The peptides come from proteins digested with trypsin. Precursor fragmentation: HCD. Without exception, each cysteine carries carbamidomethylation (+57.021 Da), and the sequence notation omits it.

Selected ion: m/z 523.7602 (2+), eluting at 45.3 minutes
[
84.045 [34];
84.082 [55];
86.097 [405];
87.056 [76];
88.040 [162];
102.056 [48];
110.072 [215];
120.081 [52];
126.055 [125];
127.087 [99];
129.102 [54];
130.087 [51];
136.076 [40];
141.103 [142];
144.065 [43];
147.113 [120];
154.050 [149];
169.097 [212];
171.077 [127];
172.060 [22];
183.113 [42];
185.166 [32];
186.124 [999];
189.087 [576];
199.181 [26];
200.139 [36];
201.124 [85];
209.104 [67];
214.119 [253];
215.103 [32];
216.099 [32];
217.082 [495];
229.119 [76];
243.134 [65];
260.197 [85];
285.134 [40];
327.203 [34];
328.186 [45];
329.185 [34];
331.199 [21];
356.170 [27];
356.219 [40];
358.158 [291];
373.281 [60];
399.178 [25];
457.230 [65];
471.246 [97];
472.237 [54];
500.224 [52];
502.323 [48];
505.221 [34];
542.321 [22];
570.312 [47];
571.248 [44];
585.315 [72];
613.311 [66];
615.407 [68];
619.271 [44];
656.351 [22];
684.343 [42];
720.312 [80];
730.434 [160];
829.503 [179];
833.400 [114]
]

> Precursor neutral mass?
That works out to 1045.506 Da: (m/z − 1.00728) × 2.

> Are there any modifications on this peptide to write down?
No, there is none to report.

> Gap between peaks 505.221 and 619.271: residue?
The gap is 114.050, which matches asparagine (N), residue mass 114.043.

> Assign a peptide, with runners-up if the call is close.
NVLTNFHAM 98%

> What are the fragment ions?
186.124	a2
86.097	imm(L/I)
358.158	y3
214.119	b2
110.072	imm(H)
833.400	y7
720.312	y6
87.056	a1
500.224	TNFH internal
120.081	imm(F)
619.271	y5
327.203	b3
505.221	y4
329.185	LTN internal
356.170	FHA internal
399.178	NFH internal

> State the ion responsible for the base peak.
Peak at m/z 186.124, assigned a2: the first 2 residues (NV), charge 1+, minus CO.

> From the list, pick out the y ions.
y3, y4, y5, y6 and y7.